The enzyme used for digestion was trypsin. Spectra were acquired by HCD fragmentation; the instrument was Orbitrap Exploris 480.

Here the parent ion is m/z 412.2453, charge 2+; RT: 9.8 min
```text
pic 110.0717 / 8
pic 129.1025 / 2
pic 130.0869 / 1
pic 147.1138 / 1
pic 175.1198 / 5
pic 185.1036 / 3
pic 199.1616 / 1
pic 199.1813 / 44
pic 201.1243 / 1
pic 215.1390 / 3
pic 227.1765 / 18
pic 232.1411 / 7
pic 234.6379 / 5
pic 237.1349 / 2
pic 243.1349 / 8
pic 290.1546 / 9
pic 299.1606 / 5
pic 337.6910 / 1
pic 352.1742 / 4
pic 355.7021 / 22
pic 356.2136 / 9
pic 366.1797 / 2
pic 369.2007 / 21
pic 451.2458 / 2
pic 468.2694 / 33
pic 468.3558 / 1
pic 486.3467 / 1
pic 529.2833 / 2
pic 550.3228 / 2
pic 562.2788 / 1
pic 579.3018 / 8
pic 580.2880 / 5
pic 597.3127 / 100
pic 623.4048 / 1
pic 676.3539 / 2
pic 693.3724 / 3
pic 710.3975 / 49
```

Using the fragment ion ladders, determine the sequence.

A neutral mass of 822.476 Da follows from the precursor at m/z 412.2453 with charge 2+.

The y ladder begins at 19.018 (water plus a proton) and is read from the C-terminus:
y1 175.1198: +156.1020 = R
y2 232.1411: +57.0213 = G
y3 369.2007: +137.0596 = H
y4 468.2694: +99.0687 = V
y5 597.3127: +129.0433 = E
y6 710.3975: +113.0848 = L/I
Beyond the last y ion, up to the whole peptide (MH+): 113.09 = L/I

We match the spectrum to ILEVHGR, calculated mass 822.471 Da. The masses do not tell L from I, so that choice is not read from the ladders.

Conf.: very high
Peaks accounted for: 110.0717: H immonium | 175.1198: y1 | 199.1813: a2 | 215.1390: internal-LE-CO | 227.1765: b2 | 232.1411: y2 | 234.6379: y4^2 | 237.1349: internal-VH | 243.1349: internal-LE | 290.1546: y5-H2O^2 | 299.1606: y5^2 | 352.1742: y3-NH3 | 355.7021: y6^2 | 366.1797: internal-EVH | 369.2007: y3 | 451.2458: y4-NH3 | 468.2694: y4 | 579.3018: y5-H2O | 580.2880: y5-NH3 | 597.3127: y5 | 693.3724: y6-NH3 | 710.3975: y6